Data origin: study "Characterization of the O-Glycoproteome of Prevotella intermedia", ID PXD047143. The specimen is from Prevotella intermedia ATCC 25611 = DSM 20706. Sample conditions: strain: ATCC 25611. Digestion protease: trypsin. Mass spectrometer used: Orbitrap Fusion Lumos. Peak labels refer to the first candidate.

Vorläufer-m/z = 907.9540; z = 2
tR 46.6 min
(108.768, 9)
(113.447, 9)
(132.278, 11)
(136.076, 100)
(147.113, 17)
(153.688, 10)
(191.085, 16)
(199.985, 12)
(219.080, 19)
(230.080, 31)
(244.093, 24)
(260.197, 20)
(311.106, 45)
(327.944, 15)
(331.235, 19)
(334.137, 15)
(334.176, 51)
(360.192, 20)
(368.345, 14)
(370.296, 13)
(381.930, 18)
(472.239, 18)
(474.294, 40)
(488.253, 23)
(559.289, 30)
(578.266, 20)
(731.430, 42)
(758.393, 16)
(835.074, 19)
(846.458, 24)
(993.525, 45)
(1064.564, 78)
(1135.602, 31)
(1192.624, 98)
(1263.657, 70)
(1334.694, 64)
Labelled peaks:
- 147.113: y1+
- 260.197: y2+
- 331.235: y3+
- 474.294: y4+
- 731.430: y7+
- 846.458: y8+
- 993.525: y9+
- 1064.564: y10+
- 1135.602: y11+
- 1192.624: y12+
- 1263.657: y13+
- 1334.694: y14+
- 334.176: b3+
- 488.253: b5-CH4SO+
- 559.289: b6-CH4SO+
- 191.085: internal M[Oxidation]A-CO
- 219.080: internal M[Oxidation]A
- 311.106: internal YM[Oxidation]
- 334.137: internal AFD
- 136.076: imm(Y)
Interpretation: GLYM[Oxidation]AAGAAFDSGIE[Methyl]AIK (0.90)
Chemical formula: C81H127N19O26S
Precursor error: +0.8 ppm
Matched intensity: 77%
Cleavages seen: 13 of 17
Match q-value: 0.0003
Measured neutral mass: 1813.893 Da